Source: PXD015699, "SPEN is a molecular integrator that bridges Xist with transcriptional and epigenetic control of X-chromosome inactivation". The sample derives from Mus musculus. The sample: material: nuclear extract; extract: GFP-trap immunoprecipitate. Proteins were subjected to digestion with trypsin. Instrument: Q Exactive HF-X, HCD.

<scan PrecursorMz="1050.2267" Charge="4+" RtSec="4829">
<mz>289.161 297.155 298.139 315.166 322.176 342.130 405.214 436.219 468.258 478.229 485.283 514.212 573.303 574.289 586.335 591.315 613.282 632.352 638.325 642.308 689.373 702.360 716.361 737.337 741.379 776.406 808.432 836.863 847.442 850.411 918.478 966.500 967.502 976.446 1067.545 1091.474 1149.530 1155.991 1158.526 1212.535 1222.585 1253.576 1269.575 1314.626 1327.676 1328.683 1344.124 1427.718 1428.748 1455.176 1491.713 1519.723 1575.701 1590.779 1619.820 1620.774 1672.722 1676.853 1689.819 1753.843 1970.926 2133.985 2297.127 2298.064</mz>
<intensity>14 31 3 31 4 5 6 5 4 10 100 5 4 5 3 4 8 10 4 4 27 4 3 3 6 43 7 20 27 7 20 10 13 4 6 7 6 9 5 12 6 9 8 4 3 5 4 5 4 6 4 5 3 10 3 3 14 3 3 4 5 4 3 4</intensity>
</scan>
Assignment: YIESPLESESPNDSLILEDDSEDFISDNREENQNVR
Posterior probability: 0.60
Identified fragments:
- y13, 1620.774
- y16^2, 976.446
- y18^2, 1091.474
- y19^2, 1155.991
- y20^2, 1212.535
- y27^2, 1575.701